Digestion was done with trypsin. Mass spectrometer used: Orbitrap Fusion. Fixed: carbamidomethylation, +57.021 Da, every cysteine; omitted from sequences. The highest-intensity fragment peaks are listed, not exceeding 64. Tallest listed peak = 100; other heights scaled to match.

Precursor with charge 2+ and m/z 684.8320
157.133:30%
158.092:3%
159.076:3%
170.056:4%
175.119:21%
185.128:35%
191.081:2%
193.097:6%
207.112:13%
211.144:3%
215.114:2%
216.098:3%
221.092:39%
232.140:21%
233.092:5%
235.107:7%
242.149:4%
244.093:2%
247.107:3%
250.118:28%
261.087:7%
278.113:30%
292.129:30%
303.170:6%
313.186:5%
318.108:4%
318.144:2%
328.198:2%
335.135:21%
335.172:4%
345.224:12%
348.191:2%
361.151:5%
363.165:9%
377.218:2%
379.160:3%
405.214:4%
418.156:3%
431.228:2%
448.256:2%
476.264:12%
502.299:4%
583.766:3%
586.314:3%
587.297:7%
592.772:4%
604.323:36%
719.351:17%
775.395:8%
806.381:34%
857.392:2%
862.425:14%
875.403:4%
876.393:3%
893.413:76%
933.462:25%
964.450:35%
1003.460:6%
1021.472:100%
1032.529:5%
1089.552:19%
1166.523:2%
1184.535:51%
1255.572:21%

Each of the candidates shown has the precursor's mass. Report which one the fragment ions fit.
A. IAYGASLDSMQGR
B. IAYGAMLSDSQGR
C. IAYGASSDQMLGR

Candidate C, IAYGASSDQMLGR. A count of matched b and y ions gives 12 for A, 11 for B and 15 for C.

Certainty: 99%
Fragment ions: {"a2": 157.133, "y1-NH3": 158.092, "internal AS": 159.076, "y1": 175.119, "b2": 185.128, "internal YG-CO": 193.097, "internal AY-CO": 207.112, "y2-NH3": 215.114, "internal GAS": 216.098, "internal YG": 221.092, "y2": 232.140, "internal AY": 235.107, "internal DQ": 244.093, "internal AYG": 292.129, "y3-NH3": 328.198, "y3": 345.224, "b3": 348.191, "internal AYGA": 363.165, "a4": 377.218, "internal YGAS": 379.160, "b4": 405.214, "internal SSDQ": 418.156, "y4": 476.264, "y11-H2O^2": 583.766, "y5-NH3": 587.297, "y11^2": 592.772, "y5": 604.323, "y6": 719.351, "y7": 806.381, "y8-NH3": 876.393, "y9": 964.450, "y10-H2O": 1003.460, "y10": 1021.472, "y11-H2O": 1166.523, "y11": 1184.535, "y12": 1255.572}